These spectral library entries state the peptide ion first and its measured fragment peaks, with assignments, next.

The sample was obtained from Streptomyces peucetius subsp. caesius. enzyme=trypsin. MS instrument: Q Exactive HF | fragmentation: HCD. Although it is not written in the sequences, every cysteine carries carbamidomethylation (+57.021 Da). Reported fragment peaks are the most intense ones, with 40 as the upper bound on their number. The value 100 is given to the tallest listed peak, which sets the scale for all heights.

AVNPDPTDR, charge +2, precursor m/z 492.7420
70.07 18 Imm-P
72.08 29 Imm-V
86.10 10
87.06 18 Imm-N
110.07 29
129.10 6
136.08 7
143.12 80 a2
158.09 6 y1-NH3
166.06 13
171.11 49 b2
171.15 8
175.12 41 y1
178.13 6
185.09 5 int(PD-CO)
209.14 8
213.09 9 int(PD)
214.12 9 int(VN)
223.16 10
224.63 7
234.12 12
237.14 5
242.11 5
246.16 5
251.15 32
285.16 10 b3
350.22 6
350.67 23 y6 2+
355.66 9
369.66 14
380.71 7
390.66 27
392.20 6
436.22 17
488.25 100 y4
603.27 9 y5
635.30 23
700.33 32 y6
734.37 28
814.37 9 y7
Reliability: 0.99